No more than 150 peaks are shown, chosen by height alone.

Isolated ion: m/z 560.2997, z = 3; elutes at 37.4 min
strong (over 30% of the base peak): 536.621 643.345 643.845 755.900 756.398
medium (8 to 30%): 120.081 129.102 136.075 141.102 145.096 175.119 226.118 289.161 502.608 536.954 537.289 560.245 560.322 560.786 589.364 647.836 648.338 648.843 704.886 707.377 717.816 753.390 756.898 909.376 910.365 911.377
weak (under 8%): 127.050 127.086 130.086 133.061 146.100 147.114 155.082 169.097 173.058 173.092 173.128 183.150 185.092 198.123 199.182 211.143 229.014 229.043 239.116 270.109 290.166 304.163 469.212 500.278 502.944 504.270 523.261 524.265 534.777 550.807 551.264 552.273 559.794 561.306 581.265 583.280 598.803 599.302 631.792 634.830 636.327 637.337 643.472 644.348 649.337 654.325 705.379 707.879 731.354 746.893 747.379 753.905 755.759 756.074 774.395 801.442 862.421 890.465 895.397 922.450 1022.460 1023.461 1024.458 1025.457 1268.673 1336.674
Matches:
* APPQPSGSRPDTVTLR (probable, 90%)
Precursor error: -1.5 ppm
Share of listed intensity explained: 47%
Backbone bonds with an ion: 7 of 15
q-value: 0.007
Protein: Rho GTPase-activating protein 33 (ARHGAP33, O14559)
Taxon: Homo sapiens
Precursor neutral mass: 1677.877 Da
Order taken from the database: P5-R9, P10-D11, T12-L15
Identified fragments:
175.12	y1
589.36	y5
801.44	y7
643.35	y12²⁺
707.38	y13²⁺
755.90	y14²⁺
504.27	y14³⁺
536.62	y15³⁺
169.10	b2
1268.67	y12-NH3
634.83	y12-NH3²⁺
746.89	y14-H2O²⁺
747.38	y14-NH3²⁺
141.10	a2
536.95	y15³⁺+i
537.29	y15³⁺+2i
643.85	y12²⁺+i
644.35	y12²⁺+2i
707.88	y13²⁺+i
756.40	y14²⁺+i
756.90	y14²⁺+2i

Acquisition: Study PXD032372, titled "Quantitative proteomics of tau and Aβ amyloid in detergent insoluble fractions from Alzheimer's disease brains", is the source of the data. The sample was taken from Homo sapiens. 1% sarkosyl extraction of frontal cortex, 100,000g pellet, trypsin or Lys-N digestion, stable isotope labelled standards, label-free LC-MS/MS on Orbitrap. Conditions of this sample: material: frontal cortex; clinical group: Alzheimer's disease. For digestion, trypsin was used. Note that the data were acquired on Orbitrap Eclipse with HCD fragmentation.